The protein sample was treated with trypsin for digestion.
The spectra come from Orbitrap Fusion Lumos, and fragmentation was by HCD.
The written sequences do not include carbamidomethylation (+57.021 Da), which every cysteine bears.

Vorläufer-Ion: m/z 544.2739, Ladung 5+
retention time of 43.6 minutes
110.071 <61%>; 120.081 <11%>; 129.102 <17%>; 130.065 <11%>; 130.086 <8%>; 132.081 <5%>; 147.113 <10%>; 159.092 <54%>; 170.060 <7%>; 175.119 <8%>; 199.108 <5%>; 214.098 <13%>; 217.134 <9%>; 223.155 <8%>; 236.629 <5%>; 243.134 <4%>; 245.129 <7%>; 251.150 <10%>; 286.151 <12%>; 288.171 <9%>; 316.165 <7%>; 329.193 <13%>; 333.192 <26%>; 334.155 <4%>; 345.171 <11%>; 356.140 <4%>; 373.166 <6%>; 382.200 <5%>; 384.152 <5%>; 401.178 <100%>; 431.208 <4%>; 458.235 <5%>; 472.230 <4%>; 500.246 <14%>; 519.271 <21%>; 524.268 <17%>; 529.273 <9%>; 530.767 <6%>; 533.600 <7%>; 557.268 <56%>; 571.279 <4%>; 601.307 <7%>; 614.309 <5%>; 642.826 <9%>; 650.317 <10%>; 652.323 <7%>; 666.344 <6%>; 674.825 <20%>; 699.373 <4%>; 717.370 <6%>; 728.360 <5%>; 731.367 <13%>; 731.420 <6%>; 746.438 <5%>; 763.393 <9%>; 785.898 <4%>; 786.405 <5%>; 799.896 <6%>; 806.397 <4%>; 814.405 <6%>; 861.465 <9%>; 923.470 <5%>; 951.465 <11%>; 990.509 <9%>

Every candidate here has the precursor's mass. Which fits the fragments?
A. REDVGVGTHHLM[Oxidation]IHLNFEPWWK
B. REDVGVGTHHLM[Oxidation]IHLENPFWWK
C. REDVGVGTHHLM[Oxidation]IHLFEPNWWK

Chosen: B (REDVGVGTHHLM[Oxidation]IHLENPFWWK).

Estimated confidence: 0.99
Annotated peaks: y1 147.113 | y2 333.192 | y3 519.271 | y4 666.344 | y5 763.393 | y5 2+ 382.200 | b2 286.151 | b3 401.178 | b4 500.246 | b5 557.268 | b8 814.405 | b9 951.465 | b11 2+ 601.307 | b12 2+ 674.825 | b13 2+ 731.367 | b14 2+ 799.896 | b14 3+ 533.600 | b16 3+ 614.309 | b17 3+ 652.323 | y1-H2O 129.102 | y1-NH3 130.086 | y2-NH3 316.165 | b3-NH3 384.152 | a5 529.273 | a8 786.405 | a9 923.470 | int. PF-CO 217.134 | int. HL-CO 223.155 | int. LE 243.134 | int. PF 245.129 | int. HL 251.150 | int. FW 334.155 | int. WW-CO 345.171 | int. WW 373.166 | int. PFW 431.208 | imm(H) 110.071 | imm(F) 120.081 | imm(W) 159.092